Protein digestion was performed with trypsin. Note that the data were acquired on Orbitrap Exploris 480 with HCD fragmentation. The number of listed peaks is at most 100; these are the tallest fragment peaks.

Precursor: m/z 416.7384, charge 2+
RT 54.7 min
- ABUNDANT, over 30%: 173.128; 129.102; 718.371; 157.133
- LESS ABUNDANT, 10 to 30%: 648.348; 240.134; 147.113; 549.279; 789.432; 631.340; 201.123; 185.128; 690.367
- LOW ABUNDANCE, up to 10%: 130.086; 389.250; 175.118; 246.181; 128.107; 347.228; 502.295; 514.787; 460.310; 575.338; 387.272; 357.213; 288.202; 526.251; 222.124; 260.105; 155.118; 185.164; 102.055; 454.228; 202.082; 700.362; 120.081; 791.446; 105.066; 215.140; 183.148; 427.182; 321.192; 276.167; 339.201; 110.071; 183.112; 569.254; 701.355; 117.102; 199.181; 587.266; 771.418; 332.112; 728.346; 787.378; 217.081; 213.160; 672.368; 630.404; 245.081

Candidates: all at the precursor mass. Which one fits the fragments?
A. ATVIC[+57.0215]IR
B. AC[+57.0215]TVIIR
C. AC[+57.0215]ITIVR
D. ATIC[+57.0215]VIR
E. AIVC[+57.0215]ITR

The answer is E.

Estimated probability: 95%
Labelled peaks: 157.133 a2, 175.118 y1, 185.128 b2, 276.167 y2, 389.250 y3, 549.279 y4, 648.348 y5
Probably mixed in: SIEKVDDLTVK [z=3] - 147.113 y1, 201.123 b2, 246.181 y2, 347.228 y3, 460.310 y4, 575.338 y5, 690.367 y6, 787.378 b7, 789.432 y7